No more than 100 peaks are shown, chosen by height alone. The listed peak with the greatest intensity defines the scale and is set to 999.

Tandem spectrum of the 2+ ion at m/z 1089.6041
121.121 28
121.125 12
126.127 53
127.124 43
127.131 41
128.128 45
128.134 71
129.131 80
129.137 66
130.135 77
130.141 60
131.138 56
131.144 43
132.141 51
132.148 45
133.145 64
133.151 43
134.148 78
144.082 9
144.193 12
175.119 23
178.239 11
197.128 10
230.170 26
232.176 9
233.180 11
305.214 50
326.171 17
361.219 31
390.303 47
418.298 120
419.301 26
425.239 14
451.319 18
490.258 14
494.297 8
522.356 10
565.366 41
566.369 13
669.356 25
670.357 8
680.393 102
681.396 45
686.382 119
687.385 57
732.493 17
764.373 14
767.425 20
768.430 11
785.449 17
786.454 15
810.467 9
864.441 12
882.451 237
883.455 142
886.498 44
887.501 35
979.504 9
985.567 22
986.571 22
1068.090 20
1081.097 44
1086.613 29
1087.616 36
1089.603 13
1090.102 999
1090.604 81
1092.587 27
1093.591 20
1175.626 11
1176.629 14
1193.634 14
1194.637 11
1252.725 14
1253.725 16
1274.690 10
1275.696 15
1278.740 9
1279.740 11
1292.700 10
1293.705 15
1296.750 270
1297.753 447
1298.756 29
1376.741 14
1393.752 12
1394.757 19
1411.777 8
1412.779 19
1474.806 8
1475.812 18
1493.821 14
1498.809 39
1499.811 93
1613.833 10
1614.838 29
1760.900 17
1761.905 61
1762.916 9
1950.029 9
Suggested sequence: [+304.2071]-LFDSDPITVTVPVEVSR - 0.99
Modified residues: a TMTpro tag on the N-terminus
Monoisotopic mass: 2177.1904 Da
Mass error: +1.5 ppm
From protein: Clusterin (CLU, P10909)
Precursor neutral mass: 2177.194 Da
Explained peaks: 126.127 reporter | 127.124 reporter | 127.131 reporter | 128.128 reporter | 128.134 reporter | 129.131 reporter | 129.137 reporter | 130.135 reporter | 130.141 reporter | 131.138 reporter | 131.144 reporter | 132.141 reporter | 132.148 reporter | 133.145 reporter | 133.151 reporter | 134.148 reporter | 175.119 y1 | 197.128 internal VP | 305.214 cleaved tag | 326.171 internal DPI | 361.219 y3 | 390.303 a1 | 418.298 b1 | 419.301 b1 13C | 425.239 internal VPVE | 490.258 y4 | 565.366 b2 | 566.369 b2 13C | 669.356 y6-NH3 | 670.357 y6-NH3 13C | 680.393 b3 | 681.396 b3 13C | 686.382 y6 | 687.385 y6 13C | 767.425 b4 | 768.430 b4 13C | 785.449 y7 | 786.454 y7 13C | 864.441 b5-H2O | 882.451 b5 | 883.455 b5 13C | 886.498 y8 | 887.501 y8 13C | 979.504 b6 | 985.567 y9 | 986.571 y9 13C | 1081.097 parent-NH3 2+ | 1086.613 y10 | 1087.616 y10 13C | 1089.603 parent 2+ | 1092.587 b7 | 1093.591 b7 13C | 1175.626 b8-H2O | 1176.629 b8-H2O 13C | 1193.634 b8 | 1194.637 b8 13C | 1274.690 b9-H2O | 1278.740 y12-H2O | 1279.740 y12-H2O 13C | 1292.700 b9 | 1293.705 b9 13C | 1296.750 y12 | 1393.752 b10 | 1394.757 y13-NH3 | 1411.777 y13 | 1474.806 b11-H2O | 1498.809 y14 | 1613.833 y15 | 1760.900 y16

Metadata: Derived from Homo sapiens. Cell pellets lysed in NP-40 buffer with protease and phosphatase inhibitors; 50 µg protein trypsin-digested, TMTpro labelled, fractionated, and analysed on an Orbitrap Fusion Lumos with MS2 acquisition. Sample details: strain: GSC456; material: glioblastoma stem cells; health: glioblastoma; fraction: 04. The peptides come from proteins digested with trypsin. Acquisition details: instrument Orbitrap Fusion Lumos, fragmentation HCD.